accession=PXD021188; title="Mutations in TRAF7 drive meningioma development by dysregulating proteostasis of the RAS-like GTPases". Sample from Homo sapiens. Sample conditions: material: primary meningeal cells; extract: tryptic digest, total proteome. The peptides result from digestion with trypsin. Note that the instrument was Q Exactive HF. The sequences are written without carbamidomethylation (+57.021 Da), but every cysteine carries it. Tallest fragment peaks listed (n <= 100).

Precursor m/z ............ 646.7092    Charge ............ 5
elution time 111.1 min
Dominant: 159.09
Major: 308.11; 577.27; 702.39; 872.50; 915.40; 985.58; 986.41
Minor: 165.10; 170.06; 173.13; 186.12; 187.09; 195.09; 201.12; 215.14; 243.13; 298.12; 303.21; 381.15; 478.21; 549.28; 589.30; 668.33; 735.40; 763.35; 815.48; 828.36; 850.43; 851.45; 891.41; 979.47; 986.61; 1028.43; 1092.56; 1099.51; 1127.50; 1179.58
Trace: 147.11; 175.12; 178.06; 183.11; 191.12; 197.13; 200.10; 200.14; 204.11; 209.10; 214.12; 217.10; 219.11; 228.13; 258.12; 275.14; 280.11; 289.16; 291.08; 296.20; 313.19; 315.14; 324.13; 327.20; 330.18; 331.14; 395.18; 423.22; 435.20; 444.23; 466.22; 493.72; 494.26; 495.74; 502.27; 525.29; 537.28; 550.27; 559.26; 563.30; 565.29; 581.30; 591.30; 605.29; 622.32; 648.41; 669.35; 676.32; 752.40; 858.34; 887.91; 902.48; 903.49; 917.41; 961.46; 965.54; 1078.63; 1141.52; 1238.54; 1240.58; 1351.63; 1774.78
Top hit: GHEGPVWQVAWAHPMYGNILASCSYDRK
Certainty: secure
PTMs: only the fixed ones; Elemental formula: C145H209N41O40S2; Calculated mass: 3228.5022 Da; Intensity explained: 33%; Bonds covered: 17 of 27; Protein match: Protein SEC13 homolog (SEC13, P55735); Species: Homo sapiens; Order not fixed by the main ion series: G1-H2, A10-H13, P14-I19, Y25-D26
Peak labels:
- 159.09: immonium W
- 577.27: b6+
- 915.40: y7+
- 1099.51: y9+
- 549.28: a6+
- 763.35: b7+
- 891.41: b8+
- 195.09: b2+
- 303.21: y2+
- 668.33: y5+
- 828.36: y6+
- 478.21: b5+
- 381.15: b4+
- 559.26: b6-H2O+
- 887.91: y15++
- 324.13: b3+
- 466.22: AWAH internal
- 550.27: y9++
- 581.30: y4+
- 395.18: WAH internal
- 147.11: y1+
- 435.20: YDR internal
- 495.74: b9++
- 563.30: y4-H2O+
- 493.72: y8++